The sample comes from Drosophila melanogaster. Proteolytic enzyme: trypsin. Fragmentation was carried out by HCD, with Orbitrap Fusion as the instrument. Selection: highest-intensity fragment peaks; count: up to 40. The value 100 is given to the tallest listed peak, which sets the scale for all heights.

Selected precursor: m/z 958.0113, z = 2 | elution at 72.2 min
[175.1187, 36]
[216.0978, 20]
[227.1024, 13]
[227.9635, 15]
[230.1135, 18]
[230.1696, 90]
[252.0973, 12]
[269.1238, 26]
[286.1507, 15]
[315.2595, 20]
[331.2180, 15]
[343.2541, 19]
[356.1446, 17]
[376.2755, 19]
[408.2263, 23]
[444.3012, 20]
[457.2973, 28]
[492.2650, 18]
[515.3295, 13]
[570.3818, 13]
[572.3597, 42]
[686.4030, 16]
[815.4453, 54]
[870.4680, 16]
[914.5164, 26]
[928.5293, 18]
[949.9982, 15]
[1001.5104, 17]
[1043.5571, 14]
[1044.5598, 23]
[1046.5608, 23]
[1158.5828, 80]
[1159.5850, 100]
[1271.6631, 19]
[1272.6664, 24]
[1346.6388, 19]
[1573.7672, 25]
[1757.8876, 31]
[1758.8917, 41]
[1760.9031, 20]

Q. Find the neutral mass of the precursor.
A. 1914.008 Da, from (m/z − 1.00728) × 2.

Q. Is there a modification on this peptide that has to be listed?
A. Reportable modification: yes; a TMT 6/10/11-plex tag on the N-terminus.

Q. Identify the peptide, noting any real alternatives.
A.
1. [TMT6plex]-LNLSQEMPEELVQR [0.99]

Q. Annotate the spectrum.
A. intact tag at 230.1696, y_1 at 175.1187, b_2 at 457.2973, b_6 at 914.5164, a_1 at 315.2595, b_1 at 343.2541, internal PEE at 356.1446, y_8 at 1001.5104, y_7 at 870.4680, y_2-NH3 at 286.1507, b_3 at 570.3818, y_4 at 515.3295

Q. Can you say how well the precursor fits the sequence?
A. The error is -0.2 ppm relative to the theoretical m/z of 958.0115.

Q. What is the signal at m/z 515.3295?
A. m/z: 515.3295 | Ion: y_4 | Description: the last 4 residues (LVQR), charge 1+